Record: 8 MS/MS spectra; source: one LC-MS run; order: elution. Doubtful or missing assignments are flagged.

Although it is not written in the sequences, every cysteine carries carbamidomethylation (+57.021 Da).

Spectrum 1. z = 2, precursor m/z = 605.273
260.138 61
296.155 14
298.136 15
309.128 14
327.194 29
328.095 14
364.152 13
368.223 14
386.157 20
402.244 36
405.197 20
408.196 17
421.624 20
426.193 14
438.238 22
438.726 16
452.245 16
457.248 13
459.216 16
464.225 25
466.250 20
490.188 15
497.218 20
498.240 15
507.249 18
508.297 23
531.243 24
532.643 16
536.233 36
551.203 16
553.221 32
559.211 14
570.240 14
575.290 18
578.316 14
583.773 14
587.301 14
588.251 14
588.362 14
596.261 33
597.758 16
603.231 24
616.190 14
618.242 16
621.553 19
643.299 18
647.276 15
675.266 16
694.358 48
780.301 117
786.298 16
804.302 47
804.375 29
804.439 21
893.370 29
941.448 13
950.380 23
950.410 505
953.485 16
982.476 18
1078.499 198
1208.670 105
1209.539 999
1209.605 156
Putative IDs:
1. MKGIDEMEEK 0.98
Elemental formula: C49H84N12O19S2 | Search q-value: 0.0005
Assignments:
m/z 260.138: b2
m/z 405.197: y3
m/z 531.243: y9-NH3^2
m/z 536.233: y4
m/z 596.261: precursor-H2O^2
m/z 647.276: y5-H2O
m/z 780.301: y6
m/z 893.370: y7
m/z 950.410: y8
m/z 1078.499: y9
m/z 1209.539: precursor

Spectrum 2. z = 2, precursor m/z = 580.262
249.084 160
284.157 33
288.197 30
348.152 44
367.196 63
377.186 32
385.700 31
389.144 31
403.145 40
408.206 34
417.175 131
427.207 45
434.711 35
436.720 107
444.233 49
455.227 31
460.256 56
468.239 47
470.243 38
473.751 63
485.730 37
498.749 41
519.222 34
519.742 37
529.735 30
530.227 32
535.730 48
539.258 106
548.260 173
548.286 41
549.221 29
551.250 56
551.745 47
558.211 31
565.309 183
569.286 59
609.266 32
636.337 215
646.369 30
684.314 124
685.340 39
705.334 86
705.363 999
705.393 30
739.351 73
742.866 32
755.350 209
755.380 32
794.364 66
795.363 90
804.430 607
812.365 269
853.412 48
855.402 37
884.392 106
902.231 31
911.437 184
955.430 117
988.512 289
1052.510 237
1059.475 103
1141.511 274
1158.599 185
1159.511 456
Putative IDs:
1. GFAEADTTYGK 0.90
Elemental formula: C51H74N12O19 | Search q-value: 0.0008
Assignments:
m/z 367.196: y3
m/z 468.239: y4
m/z 551.745: y10^2
m/z 569.286: y5
m/z 684.314: y6
m/z 755.350: y7
m/z 884.392: y8
m/z 955.430: y9
m/z 1159.511: precursor

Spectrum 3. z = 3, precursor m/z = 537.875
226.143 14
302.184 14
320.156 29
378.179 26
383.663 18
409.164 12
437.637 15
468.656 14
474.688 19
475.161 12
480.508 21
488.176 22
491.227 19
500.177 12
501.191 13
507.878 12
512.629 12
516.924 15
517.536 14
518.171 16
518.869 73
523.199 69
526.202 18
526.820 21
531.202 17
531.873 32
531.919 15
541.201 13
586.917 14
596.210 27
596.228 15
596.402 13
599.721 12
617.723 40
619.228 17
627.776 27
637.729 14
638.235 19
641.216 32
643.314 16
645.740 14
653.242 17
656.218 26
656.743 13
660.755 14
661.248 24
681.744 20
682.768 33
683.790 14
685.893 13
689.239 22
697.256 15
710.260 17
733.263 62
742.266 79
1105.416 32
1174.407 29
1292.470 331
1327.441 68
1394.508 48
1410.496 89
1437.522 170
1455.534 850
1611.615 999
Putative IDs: none found

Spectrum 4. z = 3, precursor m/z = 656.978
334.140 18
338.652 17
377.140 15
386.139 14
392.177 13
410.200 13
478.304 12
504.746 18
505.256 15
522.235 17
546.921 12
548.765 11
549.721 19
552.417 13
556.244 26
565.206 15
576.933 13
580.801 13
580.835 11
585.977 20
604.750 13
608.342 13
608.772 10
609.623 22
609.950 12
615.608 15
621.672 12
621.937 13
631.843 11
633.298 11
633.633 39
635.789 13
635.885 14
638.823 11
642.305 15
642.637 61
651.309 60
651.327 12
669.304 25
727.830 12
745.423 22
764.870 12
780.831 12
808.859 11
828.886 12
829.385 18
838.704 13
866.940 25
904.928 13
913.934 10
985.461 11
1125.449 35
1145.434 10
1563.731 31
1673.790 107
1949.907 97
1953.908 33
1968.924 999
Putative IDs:
1. AAVAEMKDGDVVLLENTR with a calcium ion in place of two protons (+37.947 Da); the site is not settled 0.40
2. something unlisted 0.60
Assignments:
m/z 548.765: y9^2
m/z 609.623: y16^3
m/z 651.309: precursor-NH3^3
m/z 669.304: b13^2
m/z 745.423: y6
m/z 828.886: y14^2
m/z 829.385: y14^2 isotope
m/z 904.928: y16-H2O^2
m/z 913.934: y16^2
m/z 1125.449: b11
m/z 1968.924: precursor

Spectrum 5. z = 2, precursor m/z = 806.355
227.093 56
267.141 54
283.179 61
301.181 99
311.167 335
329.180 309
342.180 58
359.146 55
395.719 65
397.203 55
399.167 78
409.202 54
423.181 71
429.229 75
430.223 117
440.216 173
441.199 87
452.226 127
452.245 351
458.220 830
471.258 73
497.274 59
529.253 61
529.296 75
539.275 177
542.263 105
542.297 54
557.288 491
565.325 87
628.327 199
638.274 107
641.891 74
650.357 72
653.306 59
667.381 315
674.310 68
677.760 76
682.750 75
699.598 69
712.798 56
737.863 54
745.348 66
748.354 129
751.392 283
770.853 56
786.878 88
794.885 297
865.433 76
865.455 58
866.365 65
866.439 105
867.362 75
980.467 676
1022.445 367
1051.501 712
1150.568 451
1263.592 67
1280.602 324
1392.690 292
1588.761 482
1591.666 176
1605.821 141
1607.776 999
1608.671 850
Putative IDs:
1. ATDAVMGVAFDGDADR isolated at M+1 0.30
2. something unlisted 0.70
Assignments:
m/z 440.216: b5-H2O
m/z 458.220: b5
m/z 653.306: y13-H2O^2
m/z 745.348: b8
m/z 866.365: y8
m/z 867.362: y8 isotope
m/z 1022.445: y10

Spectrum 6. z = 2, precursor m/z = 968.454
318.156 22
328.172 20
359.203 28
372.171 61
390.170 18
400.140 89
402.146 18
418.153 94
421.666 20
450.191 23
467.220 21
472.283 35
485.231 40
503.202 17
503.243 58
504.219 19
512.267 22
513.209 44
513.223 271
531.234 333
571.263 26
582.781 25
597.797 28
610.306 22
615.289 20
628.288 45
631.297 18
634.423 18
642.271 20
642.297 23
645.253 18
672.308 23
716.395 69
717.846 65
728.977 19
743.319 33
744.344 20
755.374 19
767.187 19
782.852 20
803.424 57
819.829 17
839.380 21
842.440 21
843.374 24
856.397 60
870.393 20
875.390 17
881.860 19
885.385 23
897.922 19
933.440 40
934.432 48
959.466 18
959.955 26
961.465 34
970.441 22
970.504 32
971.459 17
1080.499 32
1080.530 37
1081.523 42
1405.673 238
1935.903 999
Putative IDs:
1. NSDTLPDIFGCPNGTLSK 0.90
Elemental formula: C82H130N22O30S | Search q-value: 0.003
Assignments:
m/z 400.140: b4-H2O
m/z 418.153: b4
m/z 467.220: y9^2
m/z 503.243: a5
m/z 513.223: b5-H2O
m/z 531.234: b5
m/z 628.288: b6
m/z 716.395: y7
m/z 743.319: b7
m/z 839.380: b8-NH3
m/z 856.397: b8
m/z 933.440: y9
m/z 959.466: precursor-H2O^2
m/z 959.955: precursor-NH3^2
m/z 1080.499: y10
m/z 1405.673: y13
m/z 1935.903: precursor

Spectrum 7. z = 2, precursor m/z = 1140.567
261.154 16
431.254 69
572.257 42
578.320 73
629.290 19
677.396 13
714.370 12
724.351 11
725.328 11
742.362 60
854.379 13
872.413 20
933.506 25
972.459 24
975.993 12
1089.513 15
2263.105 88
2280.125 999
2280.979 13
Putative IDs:
1. LTDGANGIETNNFGAQVFGINK 0.90
Elemental formula: C99H154N28O34 | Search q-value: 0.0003
Assignments:
m/z 261.154: y2
m/z 431.254: y4
m/z 572.257: b6
m/z 578.320: y5
m/z 629.290: b7
m/z 677.396: y6
m/z 714.370: a8
m/z 724.351: b8-H2O
m/z 725.328: b8-NH3
m/z 742.362: b8
m/z 854.379: b9-NH3
m/z 933.506: y9
m/z 972.459: b10
m/z 975.993: y19^2

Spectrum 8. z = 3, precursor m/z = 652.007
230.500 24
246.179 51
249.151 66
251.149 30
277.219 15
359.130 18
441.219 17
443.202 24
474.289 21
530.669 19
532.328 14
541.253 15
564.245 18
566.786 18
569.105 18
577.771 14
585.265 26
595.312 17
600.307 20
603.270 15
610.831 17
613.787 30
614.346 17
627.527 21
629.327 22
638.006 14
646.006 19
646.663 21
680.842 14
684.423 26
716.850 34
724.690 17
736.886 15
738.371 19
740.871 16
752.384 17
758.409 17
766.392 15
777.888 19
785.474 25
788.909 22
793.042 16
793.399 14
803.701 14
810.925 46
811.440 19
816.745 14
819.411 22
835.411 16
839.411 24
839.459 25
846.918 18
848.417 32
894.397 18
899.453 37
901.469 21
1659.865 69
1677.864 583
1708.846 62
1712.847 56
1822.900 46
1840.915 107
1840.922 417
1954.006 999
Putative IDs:
1. IYGSALELIGNTPLVEVK with a calcium ion in place of two protons (+37.947 Da) (unlocalised) 0.30
2. something unlisted 0.70
Assignments:
m/z 246.179: y2
m/z 474.289: y4
m/z 646.006: precursor-H2O^3
m/z 684.423: y6
m/z 758.409: y14-H2O^2
m/z 785.474: y7
m/z 810.925: y15^2
m/z 1659.865: y16-H2O
m/z 1677.864: y16
m/z 1708.846: b16
m/z 1822.900: y17-H2O
m/z 1840.922: y17
m/z 1954.006: precursor

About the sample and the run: Peptides were generated by digestion with trypsin.